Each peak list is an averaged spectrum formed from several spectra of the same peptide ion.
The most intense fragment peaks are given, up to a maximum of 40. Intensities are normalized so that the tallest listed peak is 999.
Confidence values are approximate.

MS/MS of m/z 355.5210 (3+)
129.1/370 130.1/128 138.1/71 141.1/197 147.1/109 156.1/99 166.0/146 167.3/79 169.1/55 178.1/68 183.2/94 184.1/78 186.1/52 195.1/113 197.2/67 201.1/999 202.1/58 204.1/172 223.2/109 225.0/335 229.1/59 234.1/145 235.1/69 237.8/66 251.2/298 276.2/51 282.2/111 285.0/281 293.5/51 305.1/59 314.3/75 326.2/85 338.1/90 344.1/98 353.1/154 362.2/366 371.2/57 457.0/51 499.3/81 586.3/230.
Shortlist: {"DLLHSHGTGK": "high"}
Monoisotopic mass: 1063.5411 Da; Share of listed intensity explained: 46%; Residues whose order the peaks leave open: D1-L2, L3-H4
Matched peaks: 129.1 (y1-H2O); 147.1 (y1); 186.1 (y2-H2O); 201.1 (a2); 204.1 (y2); 229.1 (b2); 305.1 (y3); 314.3 (a3); 353.1 (y7-H2O 2+); 362.2 (y4); 499.3 (y5); 586.3 (y6)

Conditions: Species sampled: Escherichia coli. Frag. method: HCD. Low-resolution MS/MS; allow 0.5 m/z on fragment masses.